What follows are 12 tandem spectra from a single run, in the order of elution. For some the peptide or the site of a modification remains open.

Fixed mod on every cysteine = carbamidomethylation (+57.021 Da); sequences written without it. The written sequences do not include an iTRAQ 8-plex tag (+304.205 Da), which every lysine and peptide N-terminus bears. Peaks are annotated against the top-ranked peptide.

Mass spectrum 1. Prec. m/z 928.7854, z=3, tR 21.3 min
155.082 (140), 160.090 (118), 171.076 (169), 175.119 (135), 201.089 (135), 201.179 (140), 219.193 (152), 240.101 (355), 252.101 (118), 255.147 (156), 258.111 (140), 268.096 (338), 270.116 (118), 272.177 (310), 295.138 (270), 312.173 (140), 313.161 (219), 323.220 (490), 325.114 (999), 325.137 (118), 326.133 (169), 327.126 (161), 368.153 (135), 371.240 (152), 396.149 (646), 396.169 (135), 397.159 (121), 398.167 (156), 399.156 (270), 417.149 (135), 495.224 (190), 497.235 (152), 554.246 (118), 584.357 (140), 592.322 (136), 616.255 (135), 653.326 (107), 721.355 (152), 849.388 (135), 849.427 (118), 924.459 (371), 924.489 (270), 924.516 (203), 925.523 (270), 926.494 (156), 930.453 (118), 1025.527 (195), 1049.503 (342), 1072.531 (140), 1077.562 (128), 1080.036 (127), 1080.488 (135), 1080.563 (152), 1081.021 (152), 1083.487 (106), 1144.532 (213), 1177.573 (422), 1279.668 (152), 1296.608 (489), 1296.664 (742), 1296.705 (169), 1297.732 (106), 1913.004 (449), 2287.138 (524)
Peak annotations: none made
Rank 1: not identified

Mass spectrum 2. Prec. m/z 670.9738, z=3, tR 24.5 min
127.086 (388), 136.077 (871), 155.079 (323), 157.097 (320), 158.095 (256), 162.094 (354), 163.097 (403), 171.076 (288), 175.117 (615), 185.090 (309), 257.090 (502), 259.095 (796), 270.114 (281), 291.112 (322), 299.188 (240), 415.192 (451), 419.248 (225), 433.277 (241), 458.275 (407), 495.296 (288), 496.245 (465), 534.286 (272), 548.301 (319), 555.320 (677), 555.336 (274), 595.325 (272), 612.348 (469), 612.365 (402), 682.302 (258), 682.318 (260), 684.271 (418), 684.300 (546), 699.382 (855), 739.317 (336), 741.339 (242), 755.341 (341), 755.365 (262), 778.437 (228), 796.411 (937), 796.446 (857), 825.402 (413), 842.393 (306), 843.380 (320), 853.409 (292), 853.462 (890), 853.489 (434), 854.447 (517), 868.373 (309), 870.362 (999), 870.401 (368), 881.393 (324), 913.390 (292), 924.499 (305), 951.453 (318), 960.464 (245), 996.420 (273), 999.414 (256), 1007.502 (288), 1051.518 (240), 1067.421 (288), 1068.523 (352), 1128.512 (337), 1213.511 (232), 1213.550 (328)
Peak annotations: 136.08 imm(Y); 158.10 y(1)-NH3; 175.12 y(1); 433.28 b(1); 496.25 y(4); 548.30 b(2); 755.34 y(6); 842.39 y(7)
Rank 1: QDVDDEYSMQYSAR
Certainty: 90%
Not ruled out: none close

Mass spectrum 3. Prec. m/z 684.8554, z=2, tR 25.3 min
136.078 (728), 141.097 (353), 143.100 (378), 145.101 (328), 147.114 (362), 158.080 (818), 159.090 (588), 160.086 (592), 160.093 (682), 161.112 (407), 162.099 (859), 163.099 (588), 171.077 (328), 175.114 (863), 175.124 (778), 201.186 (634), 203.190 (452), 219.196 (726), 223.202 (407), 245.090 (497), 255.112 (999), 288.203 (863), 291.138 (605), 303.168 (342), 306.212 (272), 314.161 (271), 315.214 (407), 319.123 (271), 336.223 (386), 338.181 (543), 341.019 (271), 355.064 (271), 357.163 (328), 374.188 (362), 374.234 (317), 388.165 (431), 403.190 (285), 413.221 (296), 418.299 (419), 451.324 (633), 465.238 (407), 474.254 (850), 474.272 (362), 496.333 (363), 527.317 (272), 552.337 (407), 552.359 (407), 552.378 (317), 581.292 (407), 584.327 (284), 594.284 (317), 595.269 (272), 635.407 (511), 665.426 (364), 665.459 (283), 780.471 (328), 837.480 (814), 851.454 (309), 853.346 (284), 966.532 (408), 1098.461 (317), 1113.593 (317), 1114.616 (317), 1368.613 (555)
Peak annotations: none made
Rank 1: unidentified

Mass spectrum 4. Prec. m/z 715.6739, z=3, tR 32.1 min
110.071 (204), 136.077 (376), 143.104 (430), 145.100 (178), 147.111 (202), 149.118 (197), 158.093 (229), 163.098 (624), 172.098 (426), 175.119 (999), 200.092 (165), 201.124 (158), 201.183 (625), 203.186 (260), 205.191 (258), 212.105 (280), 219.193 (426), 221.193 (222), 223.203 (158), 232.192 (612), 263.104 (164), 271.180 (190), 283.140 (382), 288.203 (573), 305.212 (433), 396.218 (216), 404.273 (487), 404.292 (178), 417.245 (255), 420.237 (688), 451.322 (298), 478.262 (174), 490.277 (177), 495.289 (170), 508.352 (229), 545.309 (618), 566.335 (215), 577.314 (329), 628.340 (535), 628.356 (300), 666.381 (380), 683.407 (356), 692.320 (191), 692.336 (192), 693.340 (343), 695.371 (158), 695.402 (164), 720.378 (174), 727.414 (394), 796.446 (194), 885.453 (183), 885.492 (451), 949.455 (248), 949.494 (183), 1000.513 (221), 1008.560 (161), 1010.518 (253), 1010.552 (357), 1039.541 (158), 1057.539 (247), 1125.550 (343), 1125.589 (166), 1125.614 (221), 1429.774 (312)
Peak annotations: 158.09 y(1)-NH3; 175.12 y(1); 305.21 cleaved tag; 490.28 y(4); 577.31 y(5); 692.34 y(6)
Rank 1: GDFSEGEGLEQDSPAFR
Certainty: 90%
Not ruled out: none close

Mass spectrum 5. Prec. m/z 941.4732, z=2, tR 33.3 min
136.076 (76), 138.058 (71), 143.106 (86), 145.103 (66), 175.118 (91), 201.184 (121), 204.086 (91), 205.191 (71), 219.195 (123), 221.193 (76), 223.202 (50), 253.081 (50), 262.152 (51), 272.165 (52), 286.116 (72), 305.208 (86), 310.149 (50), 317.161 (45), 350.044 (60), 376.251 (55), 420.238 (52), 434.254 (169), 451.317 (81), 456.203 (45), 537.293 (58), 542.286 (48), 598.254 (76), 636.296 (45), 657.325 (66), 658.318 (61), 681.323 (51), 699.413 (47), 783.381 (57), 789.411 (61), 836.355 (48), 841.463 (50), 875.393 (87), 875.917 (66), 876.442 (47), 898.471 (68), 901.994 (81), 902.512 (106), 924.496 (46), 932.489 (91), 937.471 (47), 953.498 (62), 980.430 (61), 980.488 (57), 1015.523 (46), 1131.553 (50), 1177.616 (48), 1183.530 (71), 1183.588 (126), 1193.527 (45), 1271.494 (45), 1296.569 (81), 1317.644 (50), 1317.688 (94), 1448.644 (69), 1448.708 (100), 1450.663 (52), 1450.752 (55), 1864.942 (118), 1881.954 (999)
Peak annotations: 175.12 y(1); 434.25 b(1); 537.29 a(2); 542.29 y(5)-NH3; 789.41 y(7); 902.51 y(8); 932.49 p-H2O^2+; 1131.55 y(10); 1317.64 y(12); 1448.71 y(13); 1881.95 p
Rank 1: EMSVNDLTESSIPR
Certainty: 90%
Not ruled out: none close

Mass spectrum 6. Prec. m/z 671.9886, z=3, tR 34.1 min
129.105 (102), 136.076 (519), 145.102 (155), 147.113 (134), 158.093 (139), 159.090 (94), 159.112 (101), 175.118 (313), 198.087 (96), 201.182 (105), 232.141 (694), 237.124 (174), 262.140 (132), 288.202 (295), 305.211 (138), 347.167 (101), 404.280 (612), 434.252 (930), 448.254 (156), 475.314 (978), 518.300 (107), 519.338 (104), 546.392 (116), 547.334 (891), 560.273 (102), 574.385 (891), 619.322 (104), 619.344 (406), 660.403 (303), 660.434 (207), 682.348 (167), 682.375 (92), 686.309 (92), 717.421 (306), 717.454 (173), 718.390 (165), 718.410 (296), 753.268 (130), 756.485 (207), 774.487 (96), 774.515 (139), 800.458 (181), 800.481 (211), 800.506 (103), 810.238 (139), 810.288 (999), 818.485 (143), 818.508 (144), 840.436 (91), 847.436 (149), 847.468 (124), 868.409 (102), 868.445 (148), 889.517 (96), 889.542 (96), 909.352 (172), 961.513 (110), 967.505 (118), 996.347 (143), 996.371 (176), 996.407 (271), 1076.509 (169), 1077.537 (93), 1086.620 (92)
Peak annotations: none made
Rank 1: unidentified

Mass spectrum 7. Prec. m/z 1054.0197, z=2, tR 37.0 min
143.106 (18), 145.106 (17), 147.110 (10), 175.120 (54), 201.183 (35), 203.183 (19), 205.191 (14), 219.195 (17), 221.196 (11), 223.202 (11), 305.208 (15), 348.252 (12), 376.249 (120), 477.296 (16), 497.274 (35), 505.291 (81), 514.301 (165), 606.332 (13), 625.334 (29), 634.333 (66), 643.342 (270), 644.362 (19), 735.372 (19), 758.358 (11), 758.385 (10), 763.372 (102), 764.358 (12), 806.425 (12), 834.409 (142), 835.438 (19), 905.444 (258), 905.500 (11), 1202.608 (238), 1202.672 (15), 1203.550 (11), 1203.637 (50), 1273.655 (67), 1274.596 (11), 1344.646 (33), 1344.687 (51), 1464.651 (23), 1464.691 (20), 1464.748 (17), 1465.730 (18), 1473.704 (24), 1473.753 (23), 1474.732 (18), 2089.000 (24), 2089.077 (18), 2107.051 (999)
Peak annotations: 175.12 y(1); 348.25 a(1); 376.25 b(1); 477.30 a(2); 497.27 y(4)-NH3; 505.29 b(2); 514.30 y(4); 606.33 a(3); 625.33 y(5)-H2O; 634.33 b(3); 643.34 y(5); 758.36 y(6); 763.37 b(4); 834.41 b(5); 905.44 b(6); 1202.61 b(9); 1273.66 y(11); 1344.69 y(12); 1464.69 b(11); 1473.70 y(13); 2107.05 p
Rank 1: AEEEAAPSIFDEPLER
Certainty: 99%
Not ruled out: none close

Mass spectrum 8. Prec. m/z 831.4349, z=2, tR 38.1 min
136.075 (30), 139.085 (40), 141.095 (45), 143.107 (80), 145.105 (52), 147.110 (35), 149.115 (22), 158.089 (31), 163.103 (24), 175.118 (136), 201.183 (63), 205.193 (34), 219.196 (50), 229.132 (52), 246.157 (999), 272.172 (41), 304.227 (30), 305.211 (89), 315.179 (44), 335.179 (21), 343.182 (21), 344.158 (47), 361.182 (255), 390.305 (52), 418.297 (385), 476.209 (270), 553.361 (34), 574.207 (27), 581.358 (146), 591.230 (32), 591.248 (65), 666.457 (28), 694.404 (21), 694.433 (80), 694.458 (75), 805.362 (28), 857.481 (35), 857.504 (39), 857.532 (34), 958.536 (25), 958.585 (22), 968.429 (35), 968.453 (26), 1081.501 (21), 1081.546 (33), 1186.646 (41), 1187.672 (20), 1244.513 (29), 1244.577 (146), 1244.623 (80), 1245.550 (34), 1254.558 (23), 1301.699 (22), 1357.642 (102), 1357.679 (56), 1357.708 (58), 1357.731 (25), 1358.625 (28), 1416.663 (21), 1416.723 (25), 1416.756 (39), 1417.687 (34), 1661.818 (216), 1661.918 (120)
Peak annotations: none made
Rank 1: none found

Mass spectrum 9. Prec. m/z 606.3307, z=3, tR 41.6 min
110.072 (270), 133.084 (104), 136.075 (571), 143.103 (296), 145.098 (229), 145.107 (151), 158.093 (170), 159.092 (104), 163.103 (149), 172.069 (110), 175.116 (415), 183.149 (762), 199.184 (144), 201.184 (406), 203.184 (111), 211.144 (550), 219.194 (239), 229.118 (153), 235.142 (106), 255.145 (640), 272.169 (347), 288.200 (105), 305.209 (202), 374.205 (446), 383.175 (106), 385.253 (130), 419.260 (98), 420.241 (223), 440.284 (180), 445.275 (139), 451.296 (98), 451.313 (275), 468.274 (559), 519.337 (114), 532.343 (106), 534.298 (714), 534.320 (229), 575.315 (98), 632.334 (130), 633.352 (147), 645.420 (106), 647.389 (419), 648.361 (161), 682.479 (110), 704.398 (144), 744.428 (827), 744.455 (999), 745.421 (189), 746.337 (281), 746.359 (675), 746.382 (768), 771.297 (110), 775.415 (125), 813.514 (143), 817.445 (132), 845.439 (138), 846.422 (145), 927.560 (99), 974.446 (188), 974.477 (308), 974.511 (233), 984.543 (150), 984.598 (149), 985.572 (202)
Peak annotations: none made
Rank 1: unassigned

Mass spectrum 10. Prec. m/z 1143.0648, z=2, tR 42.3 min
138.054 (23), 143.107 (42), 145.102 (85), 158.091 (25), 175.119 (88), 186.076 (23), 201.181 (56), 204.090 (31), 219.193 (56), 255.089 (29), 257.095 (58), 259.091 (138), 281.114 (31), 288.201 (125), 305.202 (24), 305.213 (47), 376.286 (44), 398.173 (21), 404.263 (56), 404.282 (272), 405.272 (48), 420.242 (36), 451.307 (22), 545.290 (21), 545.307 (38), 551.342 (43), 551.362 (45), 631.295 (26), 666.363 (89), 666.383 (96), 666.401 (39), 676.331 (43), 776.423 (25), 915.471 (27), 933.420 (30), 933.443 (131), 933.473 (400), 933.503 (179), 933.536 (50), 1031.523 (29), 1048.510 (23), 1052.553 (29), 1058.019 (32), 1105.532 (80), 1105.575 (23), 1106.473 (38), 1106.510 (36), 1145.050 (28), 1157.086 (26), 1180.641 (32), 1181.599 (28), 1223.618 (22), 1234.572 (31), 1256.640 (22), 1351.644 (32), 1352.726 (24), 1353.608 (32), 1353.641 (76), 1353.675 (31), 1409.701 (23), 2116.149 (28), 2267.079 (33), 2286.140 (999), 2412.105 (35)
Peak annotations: none made
Rank 1: no reliable match

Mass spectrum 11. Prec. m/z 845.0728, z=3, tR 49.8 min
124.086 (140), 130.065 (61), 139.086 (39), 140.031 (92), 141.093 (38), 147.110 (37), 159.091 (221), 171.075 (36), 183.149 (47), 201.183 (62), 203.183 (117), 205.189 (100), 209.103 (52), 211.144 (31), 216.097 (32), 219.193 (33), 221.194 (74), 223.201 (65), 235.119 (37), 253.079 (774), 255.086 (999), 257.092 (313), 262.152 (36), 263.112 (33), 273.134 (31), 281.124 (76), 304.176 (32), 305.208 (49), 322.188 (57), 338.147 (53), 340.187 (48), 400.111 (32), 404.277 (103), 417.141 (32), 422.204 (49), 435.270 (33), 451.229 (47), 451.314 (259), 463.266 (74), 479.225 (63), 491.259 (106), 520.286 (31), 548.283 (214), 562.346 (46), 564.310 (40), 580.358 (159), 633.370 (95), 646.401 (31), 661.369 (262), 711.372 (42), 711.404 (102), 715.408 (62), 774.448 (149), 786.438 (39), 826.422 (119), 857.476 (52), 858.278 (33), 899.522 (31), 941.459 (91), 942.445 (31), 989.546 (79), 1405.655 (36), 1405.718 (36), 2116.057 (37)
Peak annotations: none made
Rank 1: no confident match

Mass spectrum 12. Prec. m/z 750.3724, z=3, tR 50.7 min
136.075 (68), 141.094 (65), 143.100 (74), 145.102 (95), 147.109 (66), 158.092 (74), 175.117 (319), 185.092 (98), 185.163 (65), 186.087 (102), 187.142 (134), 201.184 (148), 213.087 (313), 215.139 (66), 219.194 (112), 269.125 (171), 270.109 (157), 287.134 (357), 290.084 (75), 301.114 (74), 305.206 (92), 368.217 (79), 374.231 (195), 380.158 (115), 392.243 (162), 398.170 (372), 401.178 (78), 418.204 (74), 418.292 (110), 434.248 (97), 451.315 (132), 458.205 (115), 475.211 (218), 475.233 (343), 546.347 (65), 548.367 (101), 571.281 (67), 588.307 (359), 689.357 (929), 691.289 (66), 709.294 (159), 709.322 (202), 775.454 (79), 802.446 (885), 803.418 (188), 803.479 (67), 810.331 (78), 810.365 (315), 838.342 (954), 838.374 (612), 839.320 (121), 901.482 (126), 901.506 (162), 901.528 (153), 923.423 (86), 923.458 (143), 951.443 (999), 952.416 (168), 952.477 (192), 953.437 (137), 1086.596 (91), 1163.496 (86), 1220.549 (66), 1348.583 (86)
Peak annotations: none made
Rank 1: no confident match

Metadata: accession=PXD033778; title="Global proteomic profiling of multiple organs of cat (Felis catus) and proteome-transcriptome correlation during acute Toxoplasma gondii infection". The biological material was derived from Felis catus. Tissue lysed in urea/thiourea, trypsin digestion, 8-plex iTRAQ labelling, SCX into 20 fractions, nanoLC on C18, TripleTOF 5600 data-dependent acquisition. Experimental condition: time: 7 days post-infection. The digestion used trypsin. The instrument used was TripleTOF 5600.